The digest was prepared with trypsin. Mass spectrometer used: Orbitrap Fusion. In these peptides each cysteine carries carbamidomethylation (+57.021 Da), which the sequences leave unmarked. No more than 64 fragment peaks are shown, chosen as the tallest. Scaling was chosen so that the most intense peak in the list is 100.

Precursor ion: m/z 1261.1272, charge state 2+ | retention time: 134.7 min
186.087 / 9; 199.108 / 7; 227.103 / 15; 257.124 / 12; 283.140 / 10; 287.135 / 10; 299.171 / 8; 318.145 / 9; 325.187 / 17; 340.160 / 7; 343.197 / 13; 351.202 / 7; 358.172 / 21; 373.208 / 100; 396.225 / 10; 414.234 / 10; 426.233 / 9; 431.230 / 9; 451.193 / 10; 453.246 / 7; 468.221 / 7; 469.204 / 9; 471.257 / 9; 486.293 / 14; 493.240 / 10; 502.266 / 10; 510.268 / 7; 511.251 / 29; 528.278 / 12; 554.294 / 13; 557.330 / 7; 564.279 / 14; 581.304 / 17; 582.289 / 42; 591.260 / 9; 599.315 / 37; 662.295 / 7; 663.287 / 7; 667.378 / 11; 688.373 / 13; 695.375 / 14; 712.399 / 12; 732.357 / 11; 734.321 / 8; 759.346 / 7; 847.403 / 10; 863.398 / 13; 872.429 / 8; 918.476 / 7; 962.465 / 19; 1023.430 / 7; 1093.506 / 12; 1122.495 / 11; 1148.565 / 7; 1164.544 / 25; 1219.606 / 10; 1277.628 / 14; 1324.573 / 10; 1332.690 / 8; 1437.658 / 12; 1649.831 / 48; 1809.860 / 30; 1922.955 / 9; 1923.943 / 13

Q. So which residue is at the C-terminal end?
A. Lysine [K].

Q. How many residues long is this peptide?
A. The peptide is 24 residues long.

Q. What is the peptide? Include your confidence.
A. AGITANAICPGYIATEMVMAIPEK
Match probability: 99%

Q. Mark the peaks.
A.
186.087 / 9 [AN internal]; 199.108 / 7 [PE-CO internal]; 227.103 / 15 [PE internal]; 257.124 / 12 [ANA internal]; 283.140 / 10 [?]; 287.135 / 10 [TAN internal]; 299.171 / 8 [NAI internal]; 318.145 / 9 [PGY internal]; 325.187 / 17 [b_4-H2O+]; 340.160 / 7 [?]; 343.197 / 13 [b_4+]; 351.202 / 7 [?]; 358.172 / 21 [TANA internal]; 373.208 / 100 [y_3+]; 396.225 / 10 [b_5-H2O+]; 414.234 / 10 [b_5+]; 426.233 / 9 [?]; 431.230 / 9 [PGYI internal]; 451.193 / 10 [?]; 453.246 / 7 [?]; 468.221 / 7 [?]; 469.204 / 9 [?]; 471.257 / 9 [?]; 486.293 / 14 [y_4+]; 493.240 / 10 [?]; 502.266 / 10 [PGYIA internal]; 510.268 / 7 [b_6-H2O+]; 511.251 / 29 [b_6-NH3+]; 528.278 / 12 [b_6+]; 554.294 / 13 [?]; 557.330 / 7 [y_5+]; 564.279 / 14 [?]; 581.304 / 17 [b_7-H2O+]; 582.289 / 42 [b_7-NH3+]; 591.260 / 9 [?]; 599.315 / 37 [b_7+]; 662.295 / 7 [?]; 663.287 / 7 [?]; 667.378 / 11 [?]; 688.373 / 13 [y_6+]; 695.375 / 14 [b_8-NH3+]; 712.399 / 12 [b_8+]; 732.357 / 11 [?]; 734.321 / 8 [?]; 759.346 / 7 [?]; 847.403 / 10 [?]; 863.398 / 13 [?]; 872.429 / 8 [b_9+]; 918.476 / 7 [y_8+]; 962.465 / 19 [?]; 1023.430 / 7 [?]; 1093.506 / 12 [?]; 1122.495 / 11 [?]; 1148.565 / 7 [y_10+]; 1164.544 / 25 [?]; 1219.606 / 10 [y_11+]; 1277.628 / 14 [?]; 1324.573 / 10 [?]; 1332.690 / 8 [y_12+]; 1437.658 / 12 [?]; 1649.831 / 48 [y_15+]; 1809.860 / 30 [y_16+]; 1922.955 / 9 [y_17+]; 1923.943 / 13 [y_17+ isotope]